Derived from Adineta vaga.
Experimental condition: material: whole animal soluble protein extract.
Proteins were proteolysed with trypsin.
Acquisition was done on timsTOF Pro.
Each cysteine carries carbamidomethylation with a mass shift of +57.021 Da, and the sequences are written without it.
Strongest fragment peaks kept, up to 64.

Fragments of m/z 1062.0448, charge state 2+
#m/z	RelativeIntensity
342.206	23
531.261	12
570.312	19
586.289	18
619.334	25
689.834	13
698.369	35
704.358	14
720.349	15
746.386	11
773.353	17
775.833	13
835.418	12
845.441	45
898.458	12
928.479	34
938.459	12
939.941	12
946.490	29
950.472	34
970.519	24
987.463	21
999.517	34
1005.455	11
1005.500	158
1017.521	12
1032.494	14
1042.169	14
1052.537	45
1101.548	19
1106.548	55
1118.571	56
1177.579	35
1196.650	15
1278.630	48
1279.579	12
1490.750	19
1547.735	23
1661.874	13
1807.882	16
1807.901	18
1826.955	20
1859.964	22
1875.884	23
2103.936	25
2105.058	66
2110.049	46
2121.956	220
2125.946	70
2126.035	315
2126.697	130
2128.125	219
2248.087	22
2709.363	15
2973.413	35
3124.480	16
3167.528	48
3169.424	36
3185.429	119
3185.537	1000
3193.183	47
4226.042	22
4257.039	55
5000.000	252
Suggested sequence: IIDVEQFTATPGFTAEDLR
Match probability: 0.90
Modified residues: none; Chemical formula: C95H147N23O32; Theoretical neutral mass: 2122.0582 Da; Precursor mass error: +7.9 ppm; Matched intensity: 16%; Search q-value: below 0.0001; Neutral mass: 2122.075 Da; Residues whose order the peaks leave open: I1-D3, V4-E5, P11-F13, T14-R19
Fragment matches:
b3	342.206
b5	570.312
b6	698.369
y6	704.358
b7	845.441
b8-H2O	928.479
y17-H2O(2+)	939.941
b8	946.490
b9-H2O	999.517
y9	1005.500
b9	1017.521
b10-NH3	1101.548
y10	1106.548
b10	1118.571
y11	1177.579
y12	1278.630